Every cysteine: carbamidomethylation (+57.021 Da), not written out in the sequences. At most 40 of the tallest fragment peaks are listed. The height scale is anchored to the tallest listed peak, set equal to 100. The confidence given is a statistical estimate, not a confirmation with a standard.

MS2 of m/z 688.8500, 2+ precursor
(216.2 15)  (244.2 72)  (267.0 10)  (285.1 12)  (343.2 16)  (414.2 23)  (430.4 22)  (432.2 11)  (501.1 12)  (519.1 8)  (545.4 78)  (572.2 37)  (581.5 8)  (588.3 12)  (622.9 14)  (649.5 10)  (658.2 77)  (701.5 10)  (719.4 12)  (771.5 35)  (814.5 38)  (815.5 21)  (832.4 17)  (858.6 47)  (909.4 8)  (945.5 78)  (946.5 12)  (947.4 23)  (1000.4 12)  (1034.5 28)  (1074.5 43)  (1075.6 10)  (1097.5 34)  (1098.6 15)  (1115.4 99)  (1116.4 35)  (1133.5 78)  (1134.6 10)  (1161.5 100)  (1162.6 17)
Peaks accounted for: 244.2 y2, 343.2 y3, 430.4 y4, 545.4 y5, 658.2 y6, 771.5 y7, 858.6 y8, 945.5 y9, 1074.5 y10, 1161.5 y11, 581.5 y11^2, 216.2 b2, 432.2 b4, 519.1 b5, 719.4 b7, 832.4 b8, 947.4 b9, 1034.5 b10, 1133.5 b11, 622.9 y12-H2O^2, 285.1 b3-H2O, 414.2 b4-H2O, 501.1 b5-H2O, 588.3 b6-H2O, 814.5 b8-H2O, 1115.4 b11-H2O, 815.5 b8-H2O 13C, 946.5 y9 13C, 1075.6 y10 13C, 1116.4 b11-H2O 13C, 1134.6 b11 13C, 1162.6 y11 13C
Assignment: NTSESSLLDSVPK, 0.99
PTMs: none
Theoretical neutral mass: 1375.6831 Da
Error: +1.7 ppm
Matched intensity: 89%
Bond coverage: 10 of 12
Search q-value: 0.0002
Protein match: Uncharacterized protein YabN (yabN, P37556)
Species: Bacillus subtilis
Neutral mass: 1375.685 Da
Residues the ladder does not order: N1-T2, P12-K13

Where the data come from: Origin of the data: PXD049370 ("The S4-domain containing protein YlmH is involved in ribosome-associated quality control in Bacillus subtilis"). Sample from Bacillus subtilis subsp. subtilis str. 168. Sample details: strain: 168; material: cells; medium: LB; extract: anti-FLAG affinity pull-down, in-gel tryptic digest. Protease: trypsin. MS instrument: Q Exactive Plus. Fragment m/z values are accurate only to about 0.5.